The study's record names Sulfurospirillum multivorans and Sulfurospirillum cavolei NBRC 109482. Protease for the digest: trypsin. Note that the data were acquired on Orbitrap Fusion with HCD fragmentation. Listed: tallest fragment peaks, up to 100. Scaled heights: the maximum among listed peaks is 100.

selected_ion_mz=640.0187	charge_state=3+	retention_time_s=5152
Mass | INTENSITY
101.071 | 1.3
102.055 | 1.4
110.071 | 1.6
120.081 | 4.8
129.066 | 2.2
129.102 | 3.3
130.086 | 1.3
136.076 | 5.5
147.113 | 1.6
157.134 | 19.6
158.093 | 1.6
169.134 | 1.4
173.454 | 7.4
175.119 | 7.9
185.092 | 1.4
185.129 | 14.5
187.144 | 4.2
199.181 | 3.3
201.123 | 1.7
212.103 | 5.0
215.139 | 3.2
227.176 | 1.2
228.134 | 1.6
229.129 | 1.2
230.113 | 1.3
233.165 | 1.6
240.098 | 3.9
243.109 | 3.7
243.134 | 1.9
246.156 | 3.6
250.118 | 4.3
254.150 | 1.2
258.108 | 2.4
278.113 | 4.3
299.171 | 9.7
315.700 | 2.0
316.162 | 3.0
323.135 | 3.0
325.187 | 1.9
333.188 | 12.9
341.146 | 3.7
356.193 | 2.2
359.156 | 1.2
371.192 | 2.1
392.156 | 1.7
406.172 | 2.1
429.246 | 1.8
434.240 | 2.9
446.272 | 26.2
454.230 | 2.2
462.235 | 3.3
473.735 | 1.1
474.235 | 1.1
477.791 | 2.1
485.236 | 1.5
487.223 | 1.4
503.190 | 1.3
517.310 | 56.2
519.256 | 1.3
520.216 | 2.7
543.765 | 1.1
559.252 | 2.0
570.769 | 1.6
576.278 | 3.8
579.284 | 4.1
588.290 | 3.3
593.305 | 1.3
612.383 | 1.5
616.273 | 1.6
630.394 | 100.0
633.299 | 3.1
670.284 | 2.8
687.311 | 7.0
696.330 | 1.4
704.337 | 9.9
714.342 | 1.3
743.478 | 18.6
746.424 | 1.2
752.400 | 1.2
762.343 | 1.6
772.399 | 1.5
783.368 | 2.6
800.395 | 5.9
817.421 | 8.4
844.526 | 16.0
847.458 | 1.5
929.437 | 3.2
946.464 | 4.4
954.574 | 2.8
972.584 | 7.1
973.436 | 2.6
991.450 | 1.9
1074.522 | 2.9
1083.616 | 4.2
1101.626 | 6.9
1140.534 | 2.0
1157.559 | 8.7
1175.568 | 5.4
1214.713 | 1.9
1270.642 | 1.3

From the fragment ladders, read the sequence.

The uncharged mass of the precursor at m/z 640.0187 (3+) is 1917.034 Da.

y-ion series, C-terminus onward, starting at 19.018 (water plus a proton):
y1 175.119: +156.101 = R
y2 246.156: +71.037 = A
y3 333.188: +87.032 = S
y4 446.272: +113.084 = L/I
y5 517.310: +71.038 = A
y6 630.394: +113.084 = L/I
y7 743.478: +113.084 = L/I
y8 844.526: +101.048 = T
y9 972.584: +128.058 = Q
y10 1101.626: +129.042 = E
y11 1214.713: +113.087 = L/I
Interval from the last y ion to the full peptide (MH+): 703.33 = an unread stretch

The b-ion series, read from the N-terminus, with a start of 1.007 (one proton):
b2 185.129: +184.122 = a gap that may be A + L/I (this step gives no order)
b3 299.171: +114.042 = N
b4 462.235: +163.064 = Y
b5 576.278: +114.043 = N
b6 704.337: +128.059 = Q
b7 817.421: +113.084 = L/I
b8 946.464: +129.043 = E
b9 1074.522: +128.058 = Q
b10 1175.568: +101.046 = T

Together the steps give <gap 184.122>NYNQLEQTLLALSAR, with each open stretch written as its mass. L is written for L/I.

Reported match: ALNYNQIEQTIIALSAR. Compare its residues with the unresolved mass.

Gap 184.122 -> AL (184.121)
The whole peptide comes to 1917.032 Da, against 1917.034 measured.

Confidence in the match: almost certain
What each peak is: 175.12 is y(1)+; 246.16 is y(2)+; 333.19 is y(3)+; 446.27 is y(4)+; 517.31 is y(5)+; 630.39 is y(6)+; 315.70 is y(6)++; 743.48 is y(7)+; 844.53 is y(8)+; 972.58 is y(9)+; 1101.63 is y(10)+; 1214.71 is y(11)+; 185.13 is b(2)+; 299.17 is b(3)+; 462.24 is b(4)+; 576.28 is b(5)+; 704.34 is b(6)+; 817.42 is b(7)+; 946.46 is b(8)+; 1074.52 is b(9)+; 1175.57 is b(10)+; 158.09 is y(1)-NH3+; 229.13 is y(2)-NH3+; 316.16 is y(3)-NH3+; 429.25 is y(4)-NH3+; 612.38 is y(6)-H2O+; 954.57 is y(9)-H2O+; 477.79 is y(9)-H2O++; 1083.62 is y(10)-H2O+; 559.25 is b(5)-NH3+; 687.31 is b(6)-NH3+; 800.40 is b(7)-NH3+; 929.44 is b(8)-NH3+; 1157.56 is b(10)-H2O+; 1270.64 is b(11)-H2O+; 157.13 is a(2)+; 434.24 is a(4)+; 187.14 is internal TI-CO; 199.18 is internal II-CO; 201.12 is internal LS; 212.10 is internal QT-H2O; 215.14 is internal TI; 227.18 is internal II; 228.13 is internal LN; 230.11 is internal QT; 240.10 is internal EQ-H2O; 243.11 is internal NQ; 243.13 is internal IE; 250.12 is internal NY-CO; 258.11 is internal EQ; 278.11 is internal NY; 341.15 is internal EQT-H2O; 356.19 is internal NQI; 359.16 is internal EQT; 371.19 is internal QIE; 392.16 is internal NYN; 406.17 is internal YNQ; 485.24 is internal NQIE; 519.26 is internal YNQI; 520.22 is internal NYNQ; 101.07 is imm Q; 102.06 is imm E; 136.08 is imm Y